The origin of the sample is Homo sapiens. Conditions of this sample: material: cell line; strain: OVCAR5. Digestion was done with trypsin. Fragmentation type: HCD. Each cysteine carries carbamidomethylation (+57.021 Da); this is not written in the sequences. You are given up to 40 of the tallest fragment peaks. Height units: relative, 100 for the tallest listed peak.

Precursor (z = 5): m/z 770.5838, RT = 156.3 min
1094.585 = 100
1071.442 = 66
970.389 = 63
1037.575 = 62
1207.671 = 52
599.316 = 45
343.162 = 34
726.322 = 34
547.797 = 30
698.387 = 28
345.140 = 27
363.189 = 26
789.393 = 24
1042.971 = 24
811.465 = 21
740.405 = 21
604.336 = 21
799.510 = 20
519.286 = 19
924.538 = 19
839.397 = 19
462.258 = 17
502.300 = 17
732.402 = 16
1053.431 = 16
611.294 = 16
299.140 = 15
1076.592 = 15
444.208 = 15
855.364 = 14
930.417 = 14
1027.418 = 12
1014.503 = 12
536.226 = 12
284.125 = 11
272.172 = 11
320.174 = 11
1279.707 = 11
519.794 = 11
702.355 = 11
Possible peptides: {"YRYQDEDTPPQEHISPQITNEVIGPELVHVSEK picked at isotope +1": "very likely"}
Calculated mass: 3846.8701 Da | Observed mass: 3847.883 Da (M+1 peak) | Order taken from the database: Y1-R2, Y3-Q4, P9-S15, P16-Q17, I18-V22, P25-E26, S31-K33
Peaks accounted for:
| m/z | ion |
|---|---|
| 284.13 | internal-GPE |
| 320.17 | b2 |
| 343.16 | internal-NEV |
| 345.14 | internal-TNE |
| 363.19 | y3 |
| 444.21 | internal-TNEV |
| 462.26 | y4 |
| 519.29 | y9++ |
| 536.23 | b8++ |
| 547.80 | y10++ |
| 599.32 | y5 |
| 604.34 | y11++ |
| 611.29 | b4 |
| 698.39 | y6 |
| 702.36 | internal-PPQEHI |
| 726.32 | b5 |
| 811.47 | y7 |
| 855.36 | b6 |
| 930.42 | b15++ |
| 970.39 | b7 |
| 1037.58 | y9 |
| 1042.97 | b17++ |
| 1053.43 | b8-H2O |
| 1071.44 | b8 |
| 1094.59 | y10 |
| 1207.67 | y11 |